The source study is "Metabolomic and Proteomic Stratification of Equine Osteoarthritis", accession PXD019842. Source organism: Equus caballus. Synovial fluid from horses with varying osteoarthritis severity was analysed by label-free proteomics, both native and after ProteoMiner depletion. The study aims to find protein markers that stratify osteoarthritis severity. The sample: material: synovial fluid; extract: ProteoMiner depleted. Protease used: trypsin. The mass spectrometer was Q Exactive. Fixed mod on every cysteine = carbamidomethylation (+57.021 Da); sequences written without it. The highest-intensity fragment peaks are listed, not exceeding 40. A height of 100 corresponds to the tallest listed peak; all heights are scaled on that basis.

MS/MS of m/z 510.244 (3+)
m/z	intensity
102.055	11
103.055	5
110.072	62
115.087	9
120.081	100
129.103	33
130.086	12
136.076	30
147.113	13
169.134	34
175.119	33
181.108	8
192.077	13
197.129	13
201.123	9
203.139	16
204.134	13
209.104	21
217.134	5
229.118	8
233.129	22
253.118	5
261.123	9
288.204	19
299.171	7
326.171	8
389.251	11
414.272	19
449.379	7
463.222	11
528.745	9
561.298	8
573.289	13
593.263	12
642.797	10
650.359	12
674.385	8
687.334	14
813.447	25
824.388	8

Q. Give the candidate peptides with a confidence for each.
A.
1) FPVEMTHNHNFR - firm, 99%

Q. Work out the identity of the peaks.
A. {"175.119": "y1", "573.289": "y4", "687.334": "y5", "824.388": "y6", "463.222": "y7++", "528.745": "y8++", "593.263": "y9++", "642.797": "y10++", "217.134": "a2", "169.134": "int(PV-CO)", "197.129": "int(PV)", "201.123": "int(VE-CO)", "229.118": "int(VE)", "326.171": "int(PVE)", "102.055": "immonium E", "110.072": "immonium H", "120.081": "immonium F"}